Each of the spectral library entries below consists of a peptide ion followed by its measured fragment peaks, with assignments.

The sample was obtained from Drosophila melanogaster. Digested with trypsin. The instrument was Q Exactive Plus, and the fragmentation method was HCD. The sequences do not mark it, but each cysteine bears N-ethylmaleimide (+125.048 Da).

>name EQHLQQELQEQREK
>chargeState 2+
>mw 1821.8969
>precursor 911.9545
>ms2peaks
213.3873, 7
213.5456, 6
231.1160, 7
286.1501, 6 "internal RE"
395.1672, 20 "b3"
508.2501, 9 "b4"
560.3132, 9 "y4"
572.2388, 8
623.3774, 7
722.1899, 21
781.3615, 32
783.4046, 41 "y12++"
817.4216, 11 "y6"
838.9117, 13 "b13++"
893.9287, 11
894.4368, 30
902.9510, 100 "parent-H2O++"
1175.9181, 8
1187.5887, 11 "y9"
1244.1752, 9
1315.6603, 26 "y10"
Estimated probability: 99%

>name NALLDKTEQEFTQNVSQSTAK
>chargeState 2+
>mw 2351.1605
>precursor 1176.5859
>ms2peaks
175.1190, 4
186.0875, 13 "b2"
218.1500, 7 "y2"
271.1768, 9 "a3"
282.1446, 4 "b3-NH3"
299.1715, 42 "b3"
319.1975, 8 "y3"
342.2020, 4 "internal LLD"
357.2120, 4 "internal LDK"
406.2294, 22 "y4"
412.2554, 13 "b4"
527.2832, 11 "b5"
534.2877, 11 "y5"
621.3203, 54 "y6"
655.3790, 7 "b6"
715.3620, 4
720.3890, 15 "y7"
756.4244, 20 "b7"
834.4323, 22 "y8"
866.4299, 3 "b15++"
867.4534, 6 "b8-H2O"
883.4323, 22
885.4697, 13 "b8"
904.4473, 4 "y16-H2O++"
913.4499, 28 "y16++"
945.4650, 4 "y9-NH3"
962.4923, 11 "y9"
970.9609, 11 "y17++"
1009.4869, 4
1013.5270, 12 "b9"
1027.5046, 17 "y18++"
1063.5371, 25 "y10"
1084.0454, 16 "y19++"
1120.0636, 4
1125.5515, 5 "b10-NH3"
1142.5684, 12 "b10"
1150.5660, 4
1154.5741, 3
1158.5753, 5
1159.0704, 13
1167.5828, 42 "parent-H2O++"
1168.0785, 100 "parent-NH3++"
1210.6055, 25 "y11"
1289.6387, 13 "b11"
1339.6527, 18 "y12"
1390.6833, 10 "b12"
1450.6875, 6 "y13-NH3"
1467.7067, 20 "y13"
1518.7428, 10 "b13"
1579.7278, 4 "y14-NH3"
1596.7527, 19 "y14"
1617.7269, 3
1632.7845, 5 "b14"
1680.7848, 4 "y15-NH3"
1697.8004, 37 "y15"
1715.8356, 4
1731.8540, 17 "b15"
1759.8290, 8
1765.8538, 6
1818.8950, 6 "b16"
1825.8877, 9 "y16"
1940.9154, 16 "y17"
1946.9479, 5 "b17"
2054.0034, 5 "y18"
Estimated probability: 99%